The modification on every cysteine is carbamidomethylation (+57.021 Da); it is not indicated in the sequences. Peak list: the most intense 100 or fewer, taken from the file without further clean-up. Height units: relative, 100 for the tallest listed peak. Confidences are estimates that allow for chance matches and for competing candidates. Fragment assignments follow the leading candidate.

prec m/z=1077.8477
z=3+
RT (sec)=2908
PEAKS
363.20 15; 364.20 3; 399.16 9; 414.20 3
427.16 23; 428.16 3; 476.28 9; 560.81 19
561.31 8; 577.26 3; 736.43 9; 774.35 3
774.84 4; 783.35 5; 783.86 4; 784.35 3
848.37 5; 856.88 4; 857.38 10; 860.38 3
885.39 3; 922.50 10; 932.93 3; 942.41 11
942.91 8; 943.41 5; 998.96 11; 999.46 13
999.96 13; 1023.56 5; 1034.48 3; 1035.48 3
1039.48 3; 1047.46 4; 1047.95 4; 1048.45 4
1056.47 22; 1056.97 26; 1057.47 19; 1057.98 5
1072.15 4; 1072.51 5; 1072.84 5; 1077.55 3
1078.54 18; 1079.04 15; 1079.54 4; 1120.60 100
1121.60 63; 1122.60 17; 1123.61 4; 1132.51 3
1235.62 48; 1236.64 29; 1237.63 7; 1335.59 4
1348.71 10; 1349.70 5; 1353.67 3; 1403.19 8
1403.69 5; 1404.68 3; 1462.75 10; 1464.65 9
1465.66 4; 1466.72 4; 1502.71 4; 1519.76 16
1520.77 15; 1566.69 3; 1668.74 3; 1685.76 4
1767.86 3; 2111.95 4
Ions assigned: y3 +STR at 363.20; y4 +I at 476.28; y6 +FI at 736.43; y8 +GE at 922.50; y9 +T at 1023.56; y10 +P at 1120.60; y10(2+) at 560.81; y11 +D at 1235.62; y12 +L at 1348.71; y13 +N at 1462.75; y14 +G at 1519.76; y25(2+) at 1403.19; b4 at 427.16; b12 at 1335.59; b13 +E at 1464.65; b14(2+) +T at 783.35; b15(2+) +F at 856.88; b16(2+) +G at 885.39; b17(2+) +N at 942.41; b18(2+) +L at 998.96; b19 +D at 2111.95; b19(2+) at 1056.47; b8-H2O at 860.38; b9-NH3 at 1047.46; b14-H2O(2+) at 774.35; b14-NH3(2+) at 774.84; b15-NH3(2+) at 848.37; b19-NH3(2+) at 1047.95; a4 at 399.16; parent-NH3(3+) at 1072.15; y3+i at 364.20; b4+i at 428.16; y10(2+)+i at 561.31; b14(2+)+i at 783.86; b18(2+)+i at 999.46; b18(2+)+2i at 999.96; b19-NH3(2+)+i at 1048.45; b19(2+)+i at 1056.97; b19(2+)+2i at 1057.47; b19(2+)+3i at 1057.98; y10+i at 1121.60; y10+2i at 1122.60; y10+3i at 1123.61; y11+i at 1236.64; y11+2i at 1237.63; y25(2+)+i at 1403.69; b13+i at 1465.66; y14+i at 1520.77
Interpretation: SDSHPPKEWGDVETFGNLDPTGEFIISTR
ID confidence: almost certain
Modifications: none
Monoisotopic mass: 3230.5156 Da
Explained intensity: 83%
Bonds covered: 14 of 28
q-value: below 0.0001
Protein: arginine kinase (NEZAVI_LOCUS9930, A0A9P0HFA5)
Location: 96-124
Species: Nezara viridula

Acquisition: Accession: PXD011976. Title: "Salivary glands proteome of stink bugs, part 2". This one is from Nezara viridula. Salivary gland proteomes of two phytophagous stink bugs, the invasive brown marmorated stink bug and the native southern green stink bug, were characterised by LC-MS/MS to compare salivary protein functions relevant to plant-insect interactions. This part of the dataset holds the southern green stink bug sample. Experimental condition: material: salivary glands; sex and stage: mature female; extract: soluble protein extract, trypsin digest. Proteolysis: trypsin. The instrument was Q Exactive Plus.